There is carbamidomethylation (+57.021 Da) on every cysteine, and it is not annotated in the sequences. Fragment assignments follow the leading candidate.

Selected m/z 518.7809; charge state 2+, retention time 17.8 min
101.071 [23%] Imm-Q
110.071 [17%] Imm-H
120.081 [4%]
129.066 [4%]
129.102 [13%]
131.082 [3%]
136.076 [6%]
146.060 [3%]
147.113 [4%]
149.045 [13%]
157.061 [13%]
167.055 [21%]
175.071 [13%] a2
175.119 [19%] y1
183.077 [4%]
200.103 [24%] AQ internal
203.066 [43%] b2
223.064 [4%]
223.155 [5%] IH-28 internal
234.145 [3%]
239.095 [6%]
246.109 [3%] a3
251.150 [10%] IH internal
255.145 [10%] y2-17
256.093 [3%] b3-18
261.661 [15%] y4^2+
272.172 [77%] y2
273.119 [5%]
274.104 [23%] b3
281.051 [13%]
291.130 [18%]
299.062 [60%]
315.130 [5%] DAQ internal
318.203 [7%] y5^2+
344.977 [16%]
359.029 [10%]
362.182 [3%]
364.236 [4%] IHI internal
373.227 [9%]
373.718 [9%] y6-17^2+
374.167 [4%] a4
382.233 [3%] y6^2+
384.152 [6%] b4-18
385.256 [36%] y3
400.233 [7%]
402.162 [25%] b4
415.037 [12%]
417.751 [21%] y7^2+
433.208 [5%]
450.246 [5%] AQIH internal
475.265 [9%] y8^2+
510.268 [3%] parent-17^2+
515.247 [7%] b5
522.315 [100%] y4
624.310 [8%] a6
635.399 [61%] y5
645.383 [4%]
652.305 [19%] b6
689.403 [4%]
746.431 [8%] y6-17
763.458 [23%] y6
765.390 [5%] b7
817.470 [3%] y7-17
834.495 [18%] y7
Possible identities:
1. SDAQIHIPR [almost certain, 99%]
Mods: none | Share of listed intensity explained: 72% | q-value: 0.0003 | Protein: Alpha-1-antitrypsin 1-4 (Serpina1d, Q00897) | Organism: Mus musculus | Observed mass: 1035.547 Da | Stretches of unproven order: none

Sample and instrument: The sample is from Mus musculus. Sample conditions: material: blood plasma. Protease: trypsin. Method used for fragmentation: HCD.